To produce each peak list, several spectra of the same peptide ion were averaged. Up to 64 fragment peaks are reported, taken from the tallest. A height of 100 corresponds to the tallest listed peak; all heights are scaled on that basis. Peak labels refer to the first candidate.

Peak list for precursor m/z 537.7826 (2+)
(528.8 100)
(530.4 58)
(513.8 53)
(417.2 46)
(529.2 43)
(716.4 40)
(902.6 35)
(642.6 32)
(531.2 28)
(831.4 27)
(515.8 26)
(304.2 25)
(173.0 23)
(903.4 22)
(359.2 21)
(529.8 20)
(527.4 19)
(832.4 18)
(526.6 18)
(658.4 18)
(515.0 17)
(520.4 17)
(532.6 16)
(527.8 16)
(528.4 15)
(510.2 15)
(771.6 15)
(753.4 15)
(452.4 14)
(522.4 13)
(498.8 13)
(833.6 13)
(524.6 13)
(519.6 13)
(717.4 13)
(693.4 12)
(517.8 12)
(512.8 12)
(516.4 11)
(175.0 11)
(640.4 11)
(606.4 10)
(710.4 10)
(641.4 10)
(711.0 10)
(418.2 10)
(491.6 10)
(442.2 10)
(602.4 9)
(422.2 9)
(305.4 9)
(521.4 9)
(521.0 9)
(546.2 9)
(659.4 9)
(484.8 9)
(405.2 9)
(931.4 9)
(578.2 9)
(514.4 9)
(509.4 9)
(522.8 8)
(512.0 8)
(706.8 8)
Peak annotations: 304.2 [y2] | 417.2 [y3] | 530.4 [y4] | 716.4 [y5] | 831.4 [y6] | 902.6 [y7] | 173.0 [b2] | 359.2 [b4] | 658.4 [b6] | 640.4 [b6-H2O] | 753.4 [b7-H2O] | 528.8 [p-H2O++] | 418.2 [y3 isotope] | 659.4 [b6 isotope] | 717.4 [y5 isotope] | 832.4 [y6 isotope] | 903.4 [y7 isotope]
Best candidate: ATADWLLER
Est. probability: 0.99
Alternative assignments: none
Modifications: none; Molecular formula: C48H75N13O15; Explained intensity: 42%; Residues whose order the peaks leave open: A1-T2, E8-R9

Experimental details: The sample under study is from Danio rerio. Fragmentation type: CID. Expect fragment mass errors of up to 0.5 m/z.